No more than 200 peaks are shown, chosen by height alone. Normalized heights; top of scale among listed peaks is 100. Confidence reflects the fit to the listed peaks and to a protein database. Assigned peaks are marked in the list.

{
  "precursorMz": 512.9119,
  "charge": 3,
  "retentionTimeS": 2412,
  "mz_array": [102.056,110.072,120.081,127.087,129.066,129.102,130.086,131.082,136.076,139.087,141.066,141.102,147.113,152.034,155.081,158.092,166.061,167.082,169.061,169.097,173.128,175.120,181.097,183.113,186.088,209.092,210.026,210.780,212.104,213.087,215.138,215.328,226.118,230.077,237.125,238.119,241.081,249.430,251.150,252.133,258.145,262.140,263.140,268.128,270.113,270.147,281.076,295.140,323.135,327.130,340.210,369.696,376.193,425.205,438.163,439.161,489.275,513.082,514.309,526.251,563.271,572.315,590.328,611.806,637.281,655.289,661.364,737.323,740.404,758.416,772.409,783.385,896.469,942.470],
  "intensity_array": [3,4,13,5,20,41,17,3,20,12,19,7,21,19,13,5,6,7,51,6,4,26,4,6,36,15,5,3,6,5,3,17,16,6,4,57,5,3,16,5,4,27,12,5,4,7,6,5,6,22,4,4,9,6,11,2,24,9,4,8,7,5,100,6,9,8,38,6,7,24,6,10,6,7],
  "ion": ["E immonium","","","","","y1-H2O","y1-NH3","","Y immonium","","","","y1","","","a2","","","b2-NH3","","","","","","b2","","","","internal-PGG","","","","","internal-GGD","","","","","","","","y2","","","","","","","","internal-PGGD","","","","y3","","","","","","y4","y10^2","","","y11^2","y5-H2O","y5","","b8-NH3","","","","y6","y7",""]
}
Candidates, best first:
#1 GQEPGGDLKETYDK, probability 0.99
Precursor mass error: +2.3 ppm
Share of listed intensity explained: 34%
Backbone bonds with an ion: 10 of 13
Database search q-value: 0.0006
Taxon: Ixodes scapularis
Precursor neutral mass: 1535.714 Da
Residues the ladder does not order: G1-Q2, G5-D7

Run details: The sample is from Ixodes scapularis. Sample conditions: material: salivary gland extracellular vesicles; time: partially fed adult female, 24 hours ex vivo culture; medium: L15C300 vesicle-free medium; extract: sucrose gradient vesicle fraction. Protease: trypsin. Acquisition instrument: Q Exactive HF.